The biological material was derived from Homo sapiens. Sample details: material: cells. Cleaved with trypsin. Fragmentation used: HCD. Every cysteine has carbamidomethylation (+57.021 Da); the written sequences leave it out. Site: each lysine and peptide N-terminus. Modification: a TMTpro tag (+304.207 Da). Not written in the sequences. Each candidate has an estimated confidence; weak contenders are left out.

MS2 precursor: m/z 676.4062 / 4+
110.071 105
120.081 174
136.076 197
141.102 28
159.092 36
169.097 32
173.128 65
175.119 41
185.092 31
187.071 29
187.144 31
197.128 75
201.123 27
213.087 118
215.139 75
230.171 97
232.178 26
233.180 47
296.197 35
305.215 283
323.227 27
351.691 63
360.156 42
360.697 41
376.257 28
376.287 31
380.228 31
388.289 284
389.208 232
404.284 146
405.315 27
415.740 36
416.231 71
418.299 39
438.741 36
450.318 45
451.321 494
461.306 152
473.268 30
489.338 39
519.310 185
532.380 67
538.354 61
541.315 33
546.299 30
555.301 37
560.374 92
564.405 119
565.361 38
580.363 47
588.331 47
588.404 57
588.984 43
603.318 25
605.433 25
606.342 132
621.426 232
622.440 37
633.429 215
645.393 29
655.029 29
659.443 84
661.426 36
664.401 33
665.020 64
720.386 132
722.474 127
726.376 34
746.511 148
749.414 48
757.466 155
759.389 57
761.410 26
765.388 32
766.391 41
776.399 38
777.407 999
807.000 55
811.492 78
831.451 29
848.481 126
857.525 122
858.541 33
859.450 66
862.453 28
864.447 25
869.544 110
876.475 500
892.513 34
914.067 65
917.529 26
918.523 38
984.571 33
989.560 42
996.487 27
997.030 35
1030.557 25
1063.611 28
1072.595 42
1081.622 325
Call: VDSNGVITVKPDFTGLK, probability 0.99
Modifications: only the fixed ones
Elemental formula: C104[13C]21H207N23[15N]6O35
Theoretical neutral mass: 2701.5836 Da
Precursor error: +4.5 ppm
Intensity explained: 66%
Backbone bonds with an ion: 16 of 16
Taxon: Homo sapiens
Matched peaks:
m/z 777.41: b5
m/z 876.48: b6
m/z 451.32: y1
m/z 1081.62: y7
m/z 305.22: intact tag
m/z 621.43: y3
m/z 633.43: internal-TVK
m/z 519.31: b2
m/z 120.08: imm. F
m/z 757.47: y8++
m/z 746.51: internal-ITVK
m/z 404.28: b1
m/z 606.34: b3
m/z 720.39: b4
m/z 722.47: y4
m/z 848.48: a6
m/z 857.53: y10++
m/z 564.41: y2
m/z 213.09: internal-PD
m/z 869.54: y5
m/z 811.49: b10++
m/z 197.13: internal-IT-H2O
m/z 215.14: internal-IT
m/z 532.38: internal-VK
m/z 859.45: b6-NH3
m/z 173.13: internal-TV-CO
m/z 914.07: y11++
m/z 807.00: y9++
m/z 749.41: a5
m/z 588.33: b3-H2O
m/z 1072.60: b8-H2O
m/z 360.16: internal-PDF
m/z 989.56: b7
m/z 541.32: y7++
m/z 984.57: y6
m/z 376.29: a1
m/z 185.09: internal-PD-CO
m/z 187.14: internal-IT-CO
m/z 645.39: internal-KPD
m/z 1063.61: y7-H2O
m/z 201.12: internal-TV
m/z 917.53: b12++